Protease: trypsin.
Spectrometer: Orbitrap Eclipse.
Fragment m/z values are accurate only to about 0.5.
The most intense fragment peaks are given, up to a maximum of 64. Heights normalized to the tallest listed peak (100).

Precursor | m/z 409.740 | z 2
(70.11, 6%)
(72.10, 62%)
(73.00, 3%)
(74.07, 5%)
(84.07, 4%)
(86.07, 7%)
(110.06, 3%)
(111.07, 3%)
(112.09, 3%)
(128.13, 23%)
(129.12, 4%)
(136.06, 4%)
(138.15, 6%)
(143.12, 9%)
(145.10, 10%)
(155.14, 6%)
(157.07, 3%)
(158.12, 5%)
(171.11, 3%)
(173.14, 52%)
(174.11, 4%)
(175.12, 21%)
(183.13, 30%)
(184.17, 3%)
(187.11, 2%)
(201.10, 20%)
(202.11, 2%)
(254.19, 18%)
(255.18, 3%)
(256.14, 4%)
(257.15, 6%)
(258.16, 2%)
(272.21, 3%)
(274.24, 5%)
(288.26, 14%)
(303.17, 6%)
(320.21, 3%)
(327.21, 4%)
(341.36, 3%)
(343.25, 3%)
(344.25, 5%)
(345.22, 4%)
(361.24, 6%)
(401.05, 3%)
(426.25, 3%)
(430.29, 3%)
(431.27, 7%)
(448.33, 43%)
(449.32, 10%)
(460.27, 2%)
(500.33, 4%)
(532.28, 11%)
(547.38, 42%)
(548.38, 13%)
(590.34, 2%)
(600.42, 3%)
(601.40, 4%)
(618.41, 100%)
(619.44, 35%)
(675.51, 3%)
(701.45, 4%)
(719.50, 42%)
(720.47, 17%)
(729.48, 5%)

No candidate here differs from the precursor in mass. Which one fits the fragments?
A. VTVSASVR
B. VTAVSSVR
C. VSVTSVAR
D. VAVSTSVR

B
Ion types: b and y; matched: 6 for A, 9 for B, 4 for C and 5 for D.

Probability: 0.99
What each peak is:
y6 618.41
a2 173.14
y4 448.33
y5 547.38
y7 719.50
y6 isotope 619.44
b2-H2O 183.13
y1 175.12
b2 201.10
b3-H2O 254.19
y7 isotope 720.47
y5 isotope 548.38
y4 isotope 449.32
y4-NH3 431.27
y3 361.24
y2 274.24
y1-NH3 158.12
y3-NH3 344.25
y6-NH3 601.40
y7-H2O 701.45
b3 272.21
y6-H2O 600.42